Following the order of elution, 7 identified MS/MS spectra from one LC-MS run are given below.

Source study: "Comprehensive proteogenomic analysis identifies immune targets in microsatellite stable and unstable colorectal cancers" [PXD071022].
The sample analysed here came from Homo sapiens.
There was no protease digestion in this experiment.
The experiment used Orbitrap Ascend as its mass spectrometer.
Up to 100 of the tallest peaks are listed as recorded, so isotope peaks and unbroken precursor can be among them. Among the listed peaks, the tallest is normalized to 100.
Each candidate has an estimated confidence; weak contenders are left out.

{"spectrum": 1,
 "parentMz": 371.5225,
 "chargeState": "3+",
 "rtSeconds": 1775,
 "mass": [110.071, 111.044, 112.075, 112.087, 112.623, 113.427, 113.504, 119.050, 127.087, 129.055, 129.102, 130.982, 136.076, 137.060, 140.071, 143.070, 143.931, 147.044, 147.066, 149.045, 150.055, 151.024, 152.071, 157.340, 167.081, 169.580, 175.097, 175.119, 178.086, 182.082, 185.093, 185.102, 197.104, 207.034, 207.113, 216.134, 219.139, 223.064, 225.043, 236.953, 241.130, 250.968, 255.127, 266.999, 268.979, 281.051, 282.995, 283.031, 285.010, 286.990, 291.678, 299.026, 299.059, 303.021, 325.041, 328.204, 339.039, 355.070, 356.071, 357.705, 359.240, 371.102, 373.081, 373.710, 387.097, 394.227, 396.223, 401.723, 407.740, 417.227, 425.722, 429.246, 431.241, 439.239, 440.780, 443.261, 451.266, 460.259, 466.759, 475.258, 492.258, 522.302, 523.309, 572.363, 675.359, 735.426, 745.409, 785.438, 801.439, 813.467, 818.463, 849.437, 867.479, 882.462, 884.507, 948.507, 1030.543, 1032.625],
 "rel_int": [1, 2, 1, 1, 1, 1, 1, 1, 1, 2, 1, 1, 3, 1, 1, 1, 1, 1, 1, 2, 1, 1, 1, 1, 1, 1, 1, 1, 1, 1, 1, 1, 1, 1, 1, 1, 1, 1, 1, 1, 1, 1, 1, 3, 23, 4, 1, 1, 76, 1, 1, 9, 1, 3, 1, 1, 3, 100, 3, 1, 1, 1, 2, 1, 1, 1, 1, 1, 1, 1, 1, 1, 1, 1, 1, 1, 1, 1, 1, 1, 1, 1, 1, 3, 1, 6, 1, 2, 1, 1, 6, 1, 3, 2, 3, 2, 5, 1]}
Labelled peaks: 182.082 -> y1+ | 451.266 -> y3+ | 522.302 -> y4+ | 735.426 -> y6+ | 882.462 -> y7+ | 492.258 -> y8++ | 818.463 -> y7-CH4SO+ | 460.259 -> y8-CH4SO++ | 867.479 -> b8-CH4SO+ | 112.087 -> imm R-NH3 | 136.076 -> imm Y | 523.309 -> y4+ iso1
Suggested sequence: ETM(+15.99)GRALRY, very likely, 90%
Matched intensity: 7%; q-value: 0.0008; Observed mass: 1111.546 Da

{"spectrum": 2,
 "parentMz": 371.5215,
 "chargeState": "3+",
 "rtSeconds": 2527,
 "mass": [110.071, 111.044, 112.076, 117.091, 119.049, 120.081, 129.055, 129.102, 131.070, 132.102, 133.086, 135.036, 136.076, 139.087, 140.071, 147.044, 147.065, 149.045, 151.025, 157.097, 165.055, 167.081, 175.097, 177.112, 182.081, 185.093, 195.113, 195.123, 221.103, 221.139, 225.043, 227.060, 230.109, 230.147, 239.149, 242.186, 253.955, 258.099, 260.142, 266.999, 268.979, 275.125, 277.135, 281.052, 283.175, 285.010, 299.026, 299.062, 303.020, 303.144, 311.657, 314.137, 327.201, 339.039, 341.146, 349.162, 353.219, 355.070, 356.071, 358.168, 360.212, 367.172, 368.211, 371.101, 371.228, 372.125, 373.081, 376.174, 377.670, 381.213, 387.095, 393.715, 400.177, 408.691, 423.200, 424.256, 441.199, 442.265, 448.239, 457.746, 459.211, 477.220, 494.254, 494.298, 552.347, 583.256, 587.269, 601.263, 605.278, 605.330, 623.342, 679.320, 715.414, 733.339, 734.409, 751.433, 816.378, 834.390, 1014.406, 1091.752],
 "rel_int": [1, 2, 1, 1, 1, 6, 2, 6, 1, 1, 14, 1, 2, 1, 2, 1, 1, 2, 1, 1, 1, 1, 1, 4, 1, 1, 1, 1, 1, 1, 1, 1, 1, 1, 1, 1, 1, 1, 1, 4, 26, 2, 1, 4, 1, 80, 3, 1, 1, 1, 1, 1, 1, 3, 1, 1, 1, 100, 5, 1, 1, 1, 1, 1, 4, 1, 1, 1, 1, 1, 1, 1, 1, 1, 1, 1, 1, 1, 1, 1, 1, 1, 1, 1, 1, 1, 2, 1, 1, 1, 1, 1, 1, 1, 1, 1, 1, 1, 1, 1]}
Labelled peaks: 132.102 -> y1+ | 275.125 -> b2+ | 376.174 -> b3+ | 477.220 -> b4+ | 605.278 -> b5+ | 303.144 -> b5++ | 733.339 -> b6+ | 367.172 -> b6++ | 834.390 -> b7+ | 358.168 -> b3-H2O+ | 459.211 -> b4-H2O+ | 230.109 -> b4-H2O++ | 587.269 -> b5-H2O+ | 816.378 -> b7-H2O+ | 408.691 -> b7-H2O++ | 110.071 -> imm H | 120.081 -> imm F
Suggested sequence: HHTTQQTFL, very likely, 90%
Matched intensity: 6%; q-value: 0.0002; Taxon: Homo sapiens; Observed mass: 1111.543 Da
Probable co-eluting peptide: ETMKELKAY (3+), giving 182.081 -> y1+ | 381.213 -> y3+ | 494.298 -> y4+ | 623.342 -> y5+ | 751.433 -> y6+

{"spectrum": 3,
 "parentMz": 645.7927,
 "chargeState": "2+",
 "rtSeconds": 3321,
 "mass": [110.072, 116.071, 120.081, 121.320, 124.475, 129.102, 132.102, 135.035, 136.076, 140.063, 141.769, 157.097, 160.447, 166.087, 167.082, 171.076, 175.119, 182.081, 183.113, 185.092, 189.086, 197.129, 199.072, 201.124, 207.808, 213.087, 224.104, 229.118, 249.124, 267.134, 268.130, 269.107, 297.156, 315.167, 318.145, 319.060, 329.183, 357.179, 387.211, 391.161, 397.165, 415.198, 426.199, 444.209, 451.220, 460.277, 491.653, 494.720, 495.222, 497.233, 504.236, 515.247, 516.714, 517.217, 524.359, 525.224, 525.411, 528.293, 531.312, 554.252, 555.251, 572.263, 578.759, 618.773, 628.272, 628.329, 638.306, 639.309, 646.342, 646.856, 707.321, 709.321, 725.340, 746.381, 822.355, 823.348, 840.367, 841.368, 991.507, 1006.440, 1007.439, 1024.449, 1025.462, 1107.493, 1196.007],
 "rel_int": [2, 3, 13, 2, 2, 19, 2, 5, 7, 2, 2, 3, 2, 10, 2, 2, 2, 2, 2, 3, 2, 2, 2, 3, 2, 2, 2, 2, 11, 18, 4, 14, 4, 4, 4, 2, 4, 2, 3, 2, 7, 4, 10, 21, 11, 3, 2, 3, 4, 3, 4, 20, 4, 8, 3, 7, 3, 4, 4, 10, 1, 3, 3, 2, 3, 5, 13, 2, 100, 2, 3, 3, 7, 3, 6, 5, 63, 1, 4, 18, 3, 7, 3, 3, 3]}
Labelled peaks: 166.087 -> y1+ | 267.134 -> y2+ | 451.220 -> y4+ | 269.107 -> b2+ | 397.165 -> b3+ | 525.224 -> b4+ | 638.306 -> b5+ | 725.340 -> b6+ | 840.367 -> b7+ | 1024.449 -> b9+ | 249.124 -> y2-H2O+ | 822.355 -> b7-H2O+ | 823.348 -> b7-NH3+ | 1006.440 -> b9-H2O+ | 1107.493 -> b10-H2O+ | 554.252 -> b10-H2O++ | 157.097 -> PS-CO internal | 167.082 -> PS-H2O internal | 171.076 -> ST-H2O internal | 183.113 -> LS-H2O internal | 185.092 -> PS internal | 189.086 -> ST internal | 201.124 -> LS internal | 213.087 -> DP internal | 329.183 -> QLS internal | 444.209 -> QLSD internal | 110.072 -> imm H | 120.081 -> imm F | 639.309 -> b5+ iso1 | 841.368 -> b7+ iso1 | 1007.439 -> b9-H2O+ iso1
Suggested sequence: MHQQLSDPSTF, near certain, 99%
Matched intensity: 48%; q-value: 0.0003; Taxon: Homo sapiens; Observed mass: 1289.571 Da

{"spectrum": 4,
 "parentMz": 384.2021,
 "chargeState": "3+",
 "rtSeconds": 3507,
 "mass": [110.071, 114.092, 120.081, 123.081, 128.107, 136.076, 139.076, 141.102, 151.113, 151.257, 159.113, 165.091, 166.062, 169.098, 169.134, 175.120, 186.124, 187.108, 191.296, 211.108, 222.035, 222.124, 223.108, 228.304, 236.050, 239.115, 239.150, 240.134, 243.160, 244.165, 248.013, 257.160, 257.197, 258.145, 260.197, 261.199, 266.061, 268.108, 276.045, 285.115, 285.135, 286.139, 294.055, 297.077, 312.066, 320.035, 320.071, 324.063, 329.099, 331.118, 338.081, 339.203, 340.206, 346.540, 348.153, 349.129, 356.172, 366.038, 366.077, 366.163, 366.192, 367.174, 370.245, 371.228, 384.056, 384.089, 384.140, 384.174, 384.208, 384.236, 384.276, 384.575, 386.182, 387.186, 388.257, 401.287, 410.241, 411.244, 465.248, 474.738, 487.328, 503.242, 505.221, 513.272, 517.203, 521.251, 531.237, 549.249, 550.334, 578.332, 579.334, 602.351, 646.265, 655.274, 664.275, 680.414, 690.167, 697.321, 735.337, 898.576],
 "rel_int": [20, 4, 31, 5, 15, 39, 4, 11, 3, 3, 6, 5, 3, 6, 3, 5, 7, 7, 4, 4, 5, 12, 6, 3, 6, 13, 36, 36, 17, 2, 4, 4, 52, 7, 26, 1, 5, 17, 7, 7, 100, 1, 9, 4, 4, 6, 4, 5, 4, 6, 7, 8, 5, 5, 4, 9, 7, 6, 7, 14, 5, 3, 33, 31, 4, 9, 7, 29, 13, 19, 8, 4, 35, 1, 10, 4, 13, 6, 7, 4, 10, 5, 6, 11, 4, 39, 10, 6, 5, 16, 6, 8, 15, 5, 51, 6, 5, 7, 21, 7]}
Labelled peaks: 260.197 -> y2+ | 388.257 -> y3+ | 487.328 -> y4+ | 602.351 -> y5+ | 285.135 -> b2+ | 386.182 -> b3+ | 549.249 -> b4+ | 664.275 -> b5+ | 114.092 -> y1-H2O+ | 370.245 -> y3-H2O+ | 371.228 -> y3-NH3+ | 531.237 -> b4-H2O+ | 646.265 -> b5-H2O+ | 521.251 -> a4+ | 517.203 -> HTYD internal | 110.071 -> imm H | 120.081 -> imm F | 136.076 -> imm Y | 261.199 -> y2+ iso1 | 286.139 -> b2+ iso1 | 387.186 -> b3+ iso1
Suggested sequence: FHTYDVQKL, near certain, 99%
Matched intensity: 41%; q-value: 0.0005; Taxon: Homo sapiens; Observed mass: 1149.584 Da

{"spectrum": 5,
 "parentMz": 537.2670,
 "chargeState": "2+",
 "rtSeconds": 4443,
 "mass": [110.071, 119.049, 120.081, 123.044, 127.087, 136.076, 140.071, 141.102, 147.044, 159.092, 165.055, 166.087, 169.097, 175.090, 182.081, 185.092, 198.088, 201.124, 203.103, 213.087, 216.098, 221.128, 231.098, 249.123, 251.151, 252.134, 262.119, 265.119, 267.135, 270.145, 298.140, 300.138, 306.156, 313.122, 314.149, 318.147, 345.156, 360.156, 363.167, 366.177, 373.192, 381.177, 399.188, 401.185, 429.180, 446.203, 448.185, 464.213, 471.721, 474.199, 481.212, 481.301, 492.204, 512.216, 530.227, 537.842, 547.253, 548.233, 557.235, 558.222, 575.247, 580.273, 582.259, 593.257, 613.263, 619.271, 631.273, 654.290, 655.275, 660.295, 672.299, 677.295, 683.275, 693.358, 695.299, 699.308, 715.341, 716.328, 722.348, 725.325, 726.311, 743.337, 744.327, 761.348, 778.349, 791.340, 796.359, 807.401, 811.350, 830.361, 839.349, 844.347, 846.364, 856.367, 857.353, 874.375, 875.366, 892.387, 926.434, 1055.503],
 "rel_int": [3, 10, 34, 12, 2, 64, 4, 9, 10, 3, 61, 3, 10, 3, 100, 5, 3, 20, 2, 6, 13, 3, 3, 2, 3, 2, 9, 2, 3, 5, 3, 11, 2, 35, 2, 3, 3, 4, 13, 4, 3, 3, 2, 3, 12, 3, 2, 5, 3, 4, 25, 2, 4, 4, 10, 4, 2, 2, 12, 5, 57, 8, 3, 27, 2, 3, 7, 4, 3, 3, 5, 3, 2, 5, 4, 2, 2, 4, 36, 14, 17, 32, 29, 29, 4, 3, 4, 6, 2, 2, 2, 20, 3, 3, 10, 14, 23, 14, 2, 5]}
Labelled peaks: 166.087 -> y1+ | 267.135 -> y2+ | 381.177 -> y3+ | 251.151 -> b2+ | 366.177 -> b3+ | 580.273 -> b5+ | 693.358 -> b6+ | 807.401 -> b7+ | 249.123 -> y2-H2O+ | 363.167 -> y3-H2O+ | 471.721 -> y8-H2O++ | 110.071 -> imm H | 120.081 -> imm F
Suggested sequence: LHDVDLNTF, very likely, 90%
Matched intensity: 9%; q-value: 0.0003; Taxon: Homo sapiens; Observed mass: 1072.519 Da

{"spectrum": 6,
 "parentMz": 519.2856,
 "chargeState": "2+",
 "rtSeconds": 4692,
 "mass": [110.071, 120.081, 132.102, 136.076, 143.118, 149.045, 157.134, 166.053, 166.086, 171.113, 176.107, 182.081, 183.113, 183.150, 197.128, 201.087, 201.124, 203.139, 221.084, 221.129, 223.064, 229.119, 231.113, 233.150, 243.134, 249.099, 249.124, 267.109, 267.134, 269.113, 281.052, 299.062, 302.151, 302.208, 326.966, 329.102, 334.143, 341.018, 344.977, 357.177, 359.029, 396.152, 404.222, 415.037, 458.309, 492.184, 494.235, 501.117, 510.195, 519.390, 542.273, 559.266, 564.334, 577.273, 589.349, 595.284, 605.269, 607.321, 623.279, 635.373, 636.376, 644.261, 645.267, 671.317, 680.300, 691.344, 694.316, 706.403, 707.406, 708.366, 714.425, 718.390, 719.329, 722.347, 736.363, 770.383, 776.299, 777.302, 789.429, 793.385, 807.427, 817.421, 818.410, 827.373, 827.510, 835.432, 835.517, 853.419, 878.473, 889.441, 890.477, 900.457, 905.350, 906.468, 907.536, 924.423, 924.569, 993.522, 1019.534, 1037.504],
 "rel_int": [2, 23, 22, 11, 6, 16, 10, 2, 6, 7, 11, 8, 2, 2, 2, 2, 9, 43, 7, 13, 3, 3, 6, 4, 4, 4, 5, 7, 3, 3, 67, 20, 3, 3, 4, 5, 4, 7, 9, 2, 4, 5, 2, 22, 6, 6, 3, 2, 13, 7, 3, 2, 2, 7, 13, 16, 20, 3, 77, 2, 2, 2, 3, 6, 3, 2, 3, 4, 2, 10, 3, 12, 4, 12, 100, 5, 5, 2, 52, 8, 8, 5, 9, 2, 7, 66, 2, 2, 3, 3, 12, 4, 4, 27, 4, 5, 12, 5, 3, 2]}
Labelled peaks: 132.102 -> y1+ | 203.139 -> y2+ | 302.208 -> y3+ | 267.109 -> b2+ | 396.152 -> b3+ | 510.195 -> b4+ | 623.279 -> b5+ | 736.363 -> b6+ | 835.432 -> b7+ | 906.468 -> b8+ | 249.099 -> b2-H2O+ | 492.184 -> b4-H2O+ | 605.269 -> b5-H2O+ | 817.421 -> b7-H2O+ | 818.410 -> b7-NH3+ | 889.441 -> b8-NH3+ | 595.284 -> a5+ | 708.366 -> a6+ | 878.473 -> a8+ | 143.118 -> VA-CO internal | 171.113 -> VA internal | 357.177 -> ENI internal | 494.235 -> HENI internal | 110.071 -> imm H
Suggested sequence: EHENIIVAI, near certain, 99%
Matched intensity: 45%; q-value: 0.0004; Taxon: Homo sapiens; Observed mass: 1036.557 Da

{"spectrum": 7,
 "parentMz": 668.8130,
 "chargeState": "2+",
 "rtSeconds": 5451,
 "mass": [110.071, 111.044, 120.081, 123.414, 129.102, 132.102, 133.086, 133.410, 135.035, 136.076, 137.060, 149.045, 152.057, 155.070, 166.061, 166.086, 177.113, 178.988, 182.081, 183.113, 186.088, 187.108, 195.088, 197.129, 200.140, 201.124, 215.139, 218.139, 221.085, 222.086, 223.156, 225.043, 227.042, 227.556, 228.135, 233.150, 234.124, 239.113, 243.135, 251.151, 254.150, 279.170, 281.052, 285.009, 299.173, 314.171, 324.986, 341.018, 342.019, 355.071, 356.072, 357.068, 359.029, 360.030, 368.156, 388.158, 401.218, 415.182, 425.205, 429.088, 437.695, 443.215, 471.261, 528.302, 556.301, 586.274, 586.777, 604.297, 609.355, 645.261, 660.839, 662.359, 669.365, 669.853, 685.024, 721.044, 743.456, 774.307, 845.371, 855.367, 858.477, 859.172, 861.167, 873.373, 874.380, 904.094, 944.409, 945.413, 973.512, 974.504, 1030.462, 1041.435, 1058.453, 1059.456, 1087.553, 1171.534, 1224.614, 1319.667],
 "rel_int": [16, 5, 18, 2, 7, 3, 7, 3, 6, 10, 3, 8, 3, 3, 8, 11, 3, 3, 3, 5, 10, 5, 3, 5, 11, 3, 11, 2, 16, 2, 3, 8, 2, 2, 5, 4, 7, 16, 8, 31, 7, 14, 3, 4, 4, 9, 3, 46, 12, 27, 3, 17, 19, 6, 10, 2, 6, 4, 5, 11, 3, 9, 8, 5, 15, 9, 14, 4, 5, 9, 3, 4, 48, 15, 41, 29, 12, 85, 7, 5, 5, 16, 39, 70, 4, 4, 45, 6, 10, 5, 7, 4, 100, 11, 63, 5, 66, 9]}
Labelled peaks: 166.086 -> y1+ | 279.170 -> y2+ | 239.113 -> b2+ | 368.156 -> b3+ | 645.261 -> b5+ | 774.307 -> b6+ | 873.373 -> b7+ | 944.409 -> b8+ | 1058.453 -> b9+ | 1171.534 -> b10+ | 586.274 -> b10++ | 855.367 -> b7-H2O+ | 1041.435 -> b9-NH3+ | 1030.462 -> a9+ | 299.173 -> ANL internal | 110.071 -> imm H | 120.081 -> imm F | 136.076 -> imm Y | 874.380 -> b7+ iso1 | 945.413 -> b8+ iso1 | 1059.456 -> b9+ iso1
Suggested sequence: THEYNEVANLF, near certain, 99%
Matched intensity: 36%; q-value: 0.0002; Taxon: Homo sapiens; Observed mass: 1335.611 Da